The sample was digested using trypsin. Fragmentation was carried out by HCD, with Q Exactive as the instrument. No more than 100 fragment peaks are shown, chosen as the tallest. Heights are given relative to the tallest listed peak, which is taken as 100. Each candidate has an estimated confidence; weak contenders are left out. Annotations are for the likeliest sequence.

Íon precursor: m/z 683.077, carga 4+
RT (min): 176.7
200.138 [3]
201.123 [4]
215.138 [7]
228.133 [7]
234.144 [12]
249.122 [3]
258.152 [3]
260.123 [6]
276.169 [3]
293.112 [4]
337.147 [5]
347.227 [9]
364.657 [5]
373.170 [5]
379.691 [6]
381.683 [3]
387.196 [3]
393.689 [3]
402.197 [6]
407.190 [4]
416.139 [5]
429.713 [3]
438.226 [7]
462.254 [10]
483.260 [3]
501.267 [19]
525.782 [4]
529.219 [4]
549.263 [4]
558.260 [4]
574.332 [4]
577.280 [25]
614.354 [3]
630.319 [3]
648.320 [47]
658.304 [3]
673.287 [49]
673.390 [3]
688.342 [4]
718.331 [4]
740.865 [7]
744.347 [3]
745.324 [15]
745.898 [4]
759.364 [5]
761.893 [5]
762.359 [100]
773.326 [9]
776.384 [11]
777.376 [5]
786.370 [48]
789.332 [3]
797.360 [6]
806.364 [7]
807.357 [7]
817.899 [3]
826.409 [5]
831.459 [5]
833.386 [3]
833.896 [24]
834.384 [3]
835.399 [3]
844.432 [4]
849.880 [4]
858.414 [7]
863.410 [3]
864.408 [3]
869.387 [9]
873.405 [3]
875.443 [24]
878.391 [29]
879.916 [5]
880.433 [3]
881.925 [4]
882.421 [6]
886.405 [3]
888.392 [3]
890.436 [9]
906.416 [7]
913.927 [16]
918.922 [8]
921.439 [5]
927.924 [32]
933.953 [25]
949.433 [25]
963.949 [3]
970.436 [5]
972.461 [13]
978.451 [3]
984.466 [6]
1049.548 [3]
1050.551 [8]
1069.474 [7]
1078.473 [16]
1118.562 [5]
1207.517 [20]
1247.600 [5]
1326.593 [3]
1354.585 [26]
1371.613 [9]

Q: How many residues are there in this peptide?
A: Its length is 24 residues.

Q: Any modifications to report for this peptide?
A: No reportable modification.

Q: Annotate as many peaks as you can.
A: 234.144 y2 +SK, 347.227 y3 +L, 462.254 y4 +D, 577.280 y5 +D, 648.320 y6 +A, 762.359 y7 +N, 381.683 y7^2, 875.443 y8 +I, 438.226 y8^2, 1118.562 y11 +SGV, 1247.600 y12 +E, 761.893 y14^2 +FK, 826.409 y15^2 +E, 972.461 y17^2 +YE, 258.152 b2 +TR, 387.196 b3 +E, 558.260 b5 +GN, 673.287 b6 +D, 337.147 b6^2, 786.370 b7 +L, 393.689 b7^2, 949.433 b8 +Y, 1078.473 b9 +E, 1207.517 b10 +E, 1354.585 b11 +F, 806.364 b13^2 +KE, 849.880 b14^2 +S, 878.391 b15^2 +G, 927.924 b16^2 +V, 984.466 b17^2 +I, 744.347 y7-H2O, 373.170 y7-NH3^2, 858.414 y8-NH3, 429.713 y8-NH3^2, 817.899 y15-NH3^2, 881.925 y16-H2O^2, 882.421 y16-NH3^2, 963.949 y17-NH3^2, 797.360 b13-H2O^2, 869.387 b15-H2O^2, 918.922 b16-H2O^2, 921.439 a8, 1326.593 a11, 200.138 internal IN-CO, 201.123 internal LS, 228.133 internal IN, 276.169 internal FK, 293.112 internal YE, 402.197 internal KESG, 416.139 internal EGND

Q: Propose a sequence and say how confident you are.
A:
#1 TREGNDLYEEFKESGVINADDLSK	0.99